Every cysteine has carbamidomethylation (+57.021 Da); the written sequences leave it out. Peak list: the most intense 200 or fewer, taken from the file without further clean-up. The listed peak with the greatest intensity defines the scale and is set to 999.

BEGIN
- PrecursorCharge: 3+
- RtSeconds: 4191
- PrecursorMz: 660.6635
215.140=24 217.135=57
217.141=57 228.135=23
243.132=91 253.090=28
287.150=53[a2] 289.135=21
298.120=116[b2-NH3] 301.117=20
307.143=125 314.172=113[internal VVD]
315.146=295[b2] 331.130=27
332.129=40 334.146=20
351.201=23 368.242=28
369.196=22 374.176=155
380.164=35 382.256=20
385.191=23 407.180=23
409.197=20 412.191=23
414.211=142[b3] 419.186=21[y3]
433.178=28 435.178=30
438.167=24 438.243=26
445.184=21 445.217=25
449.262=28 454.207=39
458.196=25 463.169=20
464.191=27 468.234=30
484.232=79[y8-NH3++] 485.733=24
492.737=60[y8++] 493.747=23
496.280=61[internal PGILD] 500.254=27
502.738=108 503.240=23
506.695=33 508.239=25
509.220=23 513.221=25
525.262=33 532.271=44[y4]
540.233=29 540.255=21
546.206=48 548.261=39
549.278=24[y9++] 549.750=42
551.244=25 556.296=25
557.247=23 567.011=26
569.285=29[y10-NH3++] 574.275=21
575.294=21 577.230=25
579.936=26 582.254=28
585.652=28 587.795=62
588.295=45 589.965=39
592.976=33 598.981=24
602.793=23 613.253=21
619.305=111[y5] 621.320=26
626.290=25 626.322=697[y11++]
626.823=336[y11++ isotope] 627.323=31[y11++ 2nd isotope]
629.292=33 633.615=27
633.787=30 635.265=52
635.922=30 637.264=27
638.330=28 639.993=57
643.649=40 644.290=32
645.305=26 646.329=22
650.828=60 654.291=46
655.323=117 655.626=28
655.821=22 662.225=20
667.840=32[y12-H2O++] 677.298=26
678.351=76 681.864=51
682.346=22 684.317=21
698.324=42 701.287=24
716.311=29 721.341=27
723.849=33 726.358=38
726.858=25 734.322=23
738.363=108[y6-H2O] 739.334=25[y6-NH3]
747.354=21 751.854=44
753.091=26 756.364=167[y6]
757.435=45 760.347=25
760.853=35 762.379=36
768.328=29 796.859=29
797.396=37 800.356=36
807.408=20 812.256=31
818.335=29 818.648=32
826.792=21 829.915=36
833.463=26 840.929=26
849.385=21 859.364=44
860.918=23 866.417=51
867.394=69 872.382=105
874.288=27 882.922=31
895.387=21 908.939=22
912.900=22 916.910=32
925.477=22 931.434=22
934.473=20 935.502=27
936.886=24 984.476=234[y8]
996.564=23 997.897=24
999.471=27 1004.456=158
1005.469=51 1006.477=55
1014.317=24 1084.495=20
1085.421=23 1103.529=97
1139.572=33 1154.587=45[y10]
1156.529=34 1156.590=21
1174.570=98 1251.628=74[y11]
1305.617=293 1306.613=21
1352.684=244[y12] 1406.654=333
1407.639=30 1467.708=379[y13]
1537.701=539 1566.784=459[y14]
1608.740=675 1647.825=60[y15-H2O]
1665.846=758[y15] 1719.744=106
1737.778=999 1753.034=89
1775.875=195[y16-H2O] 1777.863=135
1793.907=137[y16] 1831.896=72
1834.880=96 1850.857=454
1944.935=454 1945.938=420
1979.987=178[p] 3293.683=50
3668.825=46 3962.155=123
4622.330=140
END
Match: WQVVDTPGILDHSLEDR [high, 99%]
Modifications: none | Share of listed intensity explained: 34% | Precursor neutral mass: 1978.969 Da
Apparently also in the isolation window: MLEAMTMAVHEGNIFCK, 3+, precursor 661.30. Ions: 307.143 y2, 374.176 b3, 677.298 b6, 1103.529 y9, 1174.570 y10, 1305.617 y11, 1406.654 y12, 1537.701 y13, 1608.740 y14, 1737.778 y15, 1850.857 y16

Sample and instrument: Material from Adineta vaga was analysed. Sample details: material: whole animal soluble protein extract. Enzymatic digestion was performed using trypsin. MS/MS acquired on timsTOF Pro.